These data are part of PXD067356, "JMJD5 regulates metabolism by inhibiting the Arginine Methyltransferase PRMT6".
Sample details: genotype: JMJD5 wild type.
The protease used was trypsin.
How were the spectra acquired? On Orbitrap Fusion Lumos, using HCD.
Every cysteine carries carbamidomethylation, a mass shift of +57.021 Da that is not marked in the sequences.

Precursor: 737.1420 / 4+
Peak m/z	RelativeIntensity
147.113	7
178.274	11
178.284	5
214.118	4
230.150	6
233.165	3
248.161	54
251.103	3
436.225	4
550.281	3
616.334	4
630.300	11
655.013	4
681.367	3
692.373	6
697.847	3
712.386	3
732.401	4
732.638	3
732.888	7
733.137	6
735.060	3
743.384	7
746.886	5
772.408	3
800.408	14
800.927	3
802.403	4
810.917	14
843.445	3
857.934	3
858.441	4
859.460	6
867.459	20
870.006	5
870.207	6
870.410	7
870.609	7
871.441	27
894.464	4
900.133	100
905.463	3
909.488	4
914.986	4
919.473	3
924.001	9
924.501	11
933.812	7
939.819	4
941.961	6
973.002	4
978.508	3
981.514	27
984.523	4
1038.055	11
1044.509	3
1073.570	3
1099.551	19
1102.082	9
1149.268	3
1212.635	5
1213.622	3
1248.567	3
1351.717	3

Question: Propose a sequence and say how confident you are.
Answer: GRWTELGALDILQMLGRAGRPQYDTK
Probability correct: 99%

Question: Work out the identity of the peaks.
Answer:
900.13  b24+++
248.16  y2
981.51  y17++
871.44  b8
867.46  y15++
1099.55  b10
810.92  y14++
800.41  b7
1038.06  y18++
630.30  b5
924.50  y16++ isotope
1102.08  y20++
924.00  y16++
743.38  b6
732.89  prec-NH3++++
933.81  b25+++
147.11  y1
733.14  prec-NH3++++ isotope
230.15  y2-H2O
692.37  y18+++
746.89  y13++
1212.64  b11
802.40  y14-NH3++
616.33  y16+++
973.00  y17-NH3++
436.23  b8++
984.52  b9
732.40  b20+++
550.28  b10++
772.41  a7
732.64  prec-H2O++++
735.06  y20+++
681.37  y12++
843.45  a8
1073.57  y19++